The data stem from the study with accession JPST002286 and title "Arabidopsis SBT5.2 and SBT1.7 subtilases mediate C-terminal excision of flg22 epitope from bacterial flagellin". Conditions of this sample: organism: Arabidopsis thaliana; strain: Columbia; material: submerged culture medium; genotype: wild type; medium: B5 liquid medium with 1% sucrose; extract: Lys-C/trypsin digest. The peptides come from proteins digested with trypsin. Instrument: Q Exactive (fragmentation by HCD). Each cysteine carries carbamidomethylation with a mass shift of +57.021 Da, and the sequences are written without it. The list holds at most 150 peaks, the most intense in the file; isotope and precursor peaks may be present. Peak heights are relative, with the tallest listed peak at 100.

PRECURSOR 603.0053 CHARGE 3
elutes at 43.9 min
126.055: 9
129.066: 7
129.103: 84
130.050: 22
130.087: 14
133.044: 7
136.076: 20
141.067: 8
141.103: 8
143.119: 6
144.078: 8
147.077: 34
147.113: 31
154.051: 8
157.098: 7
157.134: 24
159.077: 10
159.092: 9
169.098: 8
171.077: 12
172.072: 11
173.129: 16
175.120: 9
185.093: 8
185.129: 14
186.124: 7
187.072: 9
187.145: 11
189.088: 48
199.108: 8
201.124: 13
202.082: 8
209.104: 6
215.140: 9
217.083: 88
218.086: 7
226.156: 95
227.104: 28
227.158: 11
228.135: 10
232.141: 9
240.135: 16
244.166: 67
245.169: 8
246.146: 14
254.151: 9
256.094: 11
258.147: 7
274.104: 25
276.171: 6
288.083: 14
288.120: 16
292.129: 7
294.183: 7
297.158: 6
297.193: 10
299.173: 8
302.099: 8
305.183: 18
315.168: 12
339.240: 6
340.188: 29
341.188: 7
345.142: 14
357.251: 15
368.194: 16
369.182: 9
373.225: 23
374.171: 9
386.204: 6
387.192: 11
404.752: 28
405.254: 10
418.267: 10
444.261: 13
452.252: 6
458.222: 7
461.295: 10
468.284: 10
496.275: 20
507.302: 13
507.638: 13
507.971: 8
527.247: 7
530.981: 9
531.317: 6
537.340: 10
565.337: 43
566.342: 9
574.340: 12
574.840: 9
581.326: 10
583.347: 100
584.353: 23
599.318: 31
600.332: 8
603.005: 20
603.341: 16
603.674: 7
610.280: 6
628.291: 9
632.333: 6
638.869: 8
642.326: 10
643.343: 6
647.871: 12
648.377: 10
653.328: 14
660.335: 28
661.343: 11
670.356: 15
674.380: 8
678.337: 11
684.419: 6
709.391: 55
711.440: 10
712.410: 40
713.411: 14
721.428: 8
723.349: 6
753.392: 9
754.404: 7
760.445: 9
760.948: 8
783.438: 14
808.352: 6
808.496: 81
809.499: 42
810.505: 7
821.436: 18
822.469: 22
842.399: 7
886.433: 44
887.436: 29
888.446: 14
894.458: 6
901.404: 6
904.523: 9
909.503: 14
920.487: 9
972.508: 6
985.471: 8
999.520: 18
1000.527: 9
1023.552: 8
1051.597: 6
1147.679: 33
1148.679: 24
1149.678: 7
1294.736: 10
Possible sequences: {"SEAPKFPEIPKPELPK": "99%"}
Elemental formula: C85H135N19O24 | Precursor mass error: +0.7 ppm | Share of listed intensity explained: 59% | Cleavages seen: 11 of 15 | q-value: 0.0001 | Precursor neutral mass: 1805.994 Da | Residues the ladder does not order: S1-E2, P4-K5, P7-E8, P12-E13
Peak annotations: y1-H2O = 129.103; y1-NH3 = 130.087; y1 = 147.113; a2 = 189.088; b2 = 217.083; b2 M+1 = 218.086; y2-H2O = 226.156; y2-H2O M+1 = 227.158; y2 = 244.166; y2 M+1 = 245.169; b3 = 288.120; int. APK = 297.193; y3-H2O = 339.240; int. PEI = 340.188; y3 = 357.251; int. PKF = 373.225; int. FPE = 374.171; y7²⁺ = 404.752; y7²⁺ M+1 = 405.254; int. APKF = 444.261; int. PKPE = 452.252; y8²⁺ = 461.295; y4-H2O = 468.284; y13³⁺ = 507.302; y13³⁺ M+1 = 507.638; y13³⁺ M+2 = 507.971; y14³⁺ = 530.981; y14³⁺ M+1 = 531.317; y5-H2O = 565.337; y5-H2O M+1 = 566.342; y10²⁺ = 574.340; y10²⁺ M+1 = 574.840; y5 = 583.347; y5 M+1 = 584.353; int. PKFPE = 599.318; parent³⁺ = 603.005; parent³⁺ M+1 = 603.341; parent³⁺ M+2 = 603.674; y11-H2O²⁺ = 638.869; b6-H2O = 642.326; y11²⁺ = 647.871; y11²⁺ M+1 = 648.377; b6 = 660.335; b6 M+1 = 661.343; y6 = 711.440; int. PKFPEI = 712.410; int. PKFPEI M+1 = 713.411; y13²⁺ = 760.445; y13²⁺ M+1 = 760.948; y7 = 808.496; y7 M+1 = 809.499; y7 M+2 = 810.505; b8 = 886.433; b8 M+1 = 887.436; b8 M+2 = 888.446; b9 = 999.520; b9 M+1 = 1000.527; y10 = 1147.679; y10 M+1 = 1148.679; y10 M+2 = 1149.678; y11 = 1294.736